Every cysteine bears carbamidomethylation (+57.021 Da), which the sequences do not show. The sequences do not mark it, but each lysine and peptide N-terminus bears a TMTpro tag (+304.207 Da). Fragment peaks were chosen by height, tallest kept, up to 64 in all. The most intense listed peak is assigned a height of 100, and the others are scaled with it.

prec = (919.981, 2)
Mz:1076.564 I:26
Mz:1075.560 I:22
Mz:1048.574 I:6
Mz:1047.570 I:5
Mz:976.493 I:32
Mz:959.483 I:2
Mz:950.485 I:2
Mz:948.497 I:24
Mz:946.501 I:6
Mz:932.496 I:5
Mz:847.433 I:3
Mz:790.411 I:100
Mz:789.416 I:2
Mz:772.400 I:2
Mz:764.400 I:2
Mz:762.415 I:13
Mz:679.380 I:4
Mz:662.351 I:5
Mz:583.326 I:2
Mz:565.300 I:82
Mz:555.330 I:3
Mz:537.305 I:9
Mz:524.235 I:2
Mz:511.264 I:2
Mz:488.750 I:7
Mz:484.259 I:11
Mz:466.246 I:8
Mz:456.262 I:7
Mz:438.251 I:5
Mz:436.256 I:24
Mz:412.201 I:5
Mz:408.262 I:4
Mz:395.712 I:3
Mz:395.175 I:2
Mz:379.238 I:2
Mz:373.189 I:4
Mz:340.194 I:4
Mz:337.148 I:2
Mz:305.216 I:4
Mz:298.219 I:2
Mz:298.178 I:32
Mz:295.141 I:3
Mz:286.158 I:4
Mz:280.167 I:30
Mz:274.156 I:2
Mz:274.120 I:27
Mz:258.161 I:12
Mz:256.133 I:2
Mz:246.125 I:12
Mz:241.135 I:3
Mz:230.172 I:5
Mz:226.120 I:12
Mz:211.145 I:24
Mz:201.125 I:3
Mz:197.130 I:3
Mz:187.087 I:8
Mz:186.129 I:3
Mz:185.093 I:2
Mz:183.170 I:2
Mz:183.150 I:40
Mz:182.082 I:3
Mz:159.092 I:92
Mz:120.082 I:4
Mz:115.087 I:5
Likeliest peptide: MEPQWVPISWVY
Conf.: secure
PTMs: only the fixed ones | Theoretical neutral mass: 1837.9398 Da | Share of listed intensity explained: 86% | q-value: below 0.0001 | Protein match: Protein PALS2 (Pals2, Q9JLB0) | Position in protein: 542-553 | Taxon: Mus musculus | Measured neutral mass: 1837.947 Da | Order not shown by the fragments: P7-V11
Assigned peaks: 159.092 Imm-W | 182.082 y1 | 183.150 internal PI-CO | 197.130 internal VP | 201.125 internal IS | 211.145 internal PI | 226.120 internal PQ | 246.125 internal SW-CO | 258.161 internal WV-CO | 274.120 internal SW | 280.167 internal PIS-H2O | 286.158 internal WV | 298.178 internal PIS | 305.216 whole tag | 373.189 internal SWV | 408.262 a1 | 412.201 internal PQW | 436.256 b1 | 484.259 internal PISW | 511.264 internal PQWV | 537.305 a2 | 565.300 b2 | 583.326 internal PISWV | 662.351 b3 | 762.415 a4 | 764.400 y6 | 772.400 b4-H2O | 790.411 b4 | 948.497 a5 | 976.493 b5 | 1047.570 a6 | 1048.574 a6 iso1 | 1075.560 b6 | 1076.564 b6 iso1

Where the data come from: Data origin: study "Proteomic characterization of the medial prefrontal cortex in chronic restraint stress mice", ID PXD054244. The biological source of the sample is Mus musculus. Experimental condition: material: medial prefrontal cortex. Protease: trypsin. The instrument was Orbitrap Fusion Lumos.